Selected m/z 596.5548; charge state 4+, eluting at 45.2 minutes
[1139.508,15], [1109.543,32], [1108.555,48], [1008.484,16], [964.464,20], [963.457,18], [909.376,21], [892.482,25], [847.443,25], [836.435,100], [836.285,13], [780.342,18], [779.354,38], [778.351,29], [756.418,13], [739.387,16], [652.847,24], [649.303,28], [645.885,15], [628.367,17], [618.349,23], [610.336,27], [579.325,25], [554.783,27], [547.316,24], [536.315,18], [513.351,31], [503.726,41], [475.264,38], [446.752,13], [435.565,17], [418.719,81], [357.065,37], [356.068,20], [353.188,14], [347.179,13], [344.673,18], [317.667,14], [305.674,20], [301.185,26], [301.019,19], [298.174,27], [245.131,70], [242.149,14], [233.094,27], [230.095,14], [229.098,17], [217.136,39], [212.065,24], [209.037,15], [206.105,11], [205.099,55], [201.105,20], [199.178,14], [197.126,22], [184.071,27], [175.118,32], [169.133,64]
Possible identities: {"MTPLHTGQAAAPVTDTYDRPLK": 0.90}
Mods: none
Monoisotopic mass: 2382.2002 Da
Mass error: -4.2 ppm
Bonds covered: 7 of 21
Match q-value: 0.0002
From protein: GTP 3',8-cyclase (moaA, A0A0K2GA69)
Residues: 1-22
Species: Nitrospira moscoviensis
Measured neutral mass: 2382.190 Da
Order not fixed by the main ion series: M1-T2, P3-A10, P12-V13, T14-D15, T16-Y17, R19-K22
Peak identities: y4 = 513.351, y5 = 628.367, y7 = 892.482, y7++ = 446.752, y9 = 1108.555, y9++ = 554.783, y11++ = 652.847, y11+++ = 435.565, b2 = 233.094, b10 = 1008.484, a2 = 205.099

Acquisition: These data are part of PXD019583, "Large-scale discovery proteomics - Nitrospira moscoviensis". Species of origin: Nitrospira moscoviensis. Sample conditions: run type: fraction series; strain: M-1; genome: NZ_CP011801.1; material: cells; medium: NOB mineral salts medium with nitrite; setting: membrane bioreactor, steady state; extract: soluble protein fraction, high pH reversed-phase fractionated; fraction: high pH fraction 5. Proteolysis was carried out with trypsin. Note that the instrument was Q Exactive.